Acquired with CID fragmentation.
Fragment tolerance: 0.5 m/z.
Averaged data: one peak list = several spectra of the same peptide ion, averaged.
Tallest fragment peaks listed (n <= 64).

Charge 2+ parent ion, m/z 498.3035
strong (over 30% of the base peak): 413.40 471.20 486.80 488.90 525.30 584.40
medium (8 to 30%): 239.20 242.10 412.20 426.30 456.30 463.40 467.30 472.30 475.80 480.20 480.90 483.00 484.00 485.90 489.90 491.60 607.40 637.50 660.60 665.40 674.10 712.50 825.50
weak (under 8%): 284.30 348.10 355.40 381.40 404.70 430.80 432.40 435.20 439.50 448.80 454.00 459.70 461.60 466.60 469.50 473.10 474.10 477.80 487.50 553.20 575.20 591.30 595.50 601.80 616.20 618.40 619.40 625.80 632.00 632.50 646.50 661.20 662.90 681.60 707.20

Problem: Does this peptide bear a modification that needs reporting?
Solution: No, none.

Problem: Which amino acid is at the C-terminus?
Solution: R (arginine).

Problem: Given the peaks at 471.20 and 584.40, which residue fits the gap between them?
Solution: Gap: 113.20 | Match: leucine or isoleucine (L/I) | Residue mass: 113.08

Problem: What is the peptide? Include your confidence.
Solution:
- VALQLPGAAR, probability 99%

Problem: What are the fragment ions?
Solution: 471.20 [y5]; 488.90 [prec-H2O^2]; 584.40 [y6]; 413.40 [y8^2]; 525.30 [b5]; 712.50 [y7]; 412.20 [b4]; 472.30 [y5 isotope]; 825.50 [y8]; 448.80 [y9^2]

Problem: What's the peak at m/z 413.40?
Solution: m/z 413.40 is labelled y8^2, which refers to the last 8 residues (LQLPGAAR), charge 2+.

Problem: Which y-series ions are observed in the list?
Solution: y5, y6, y7, y8 and y9.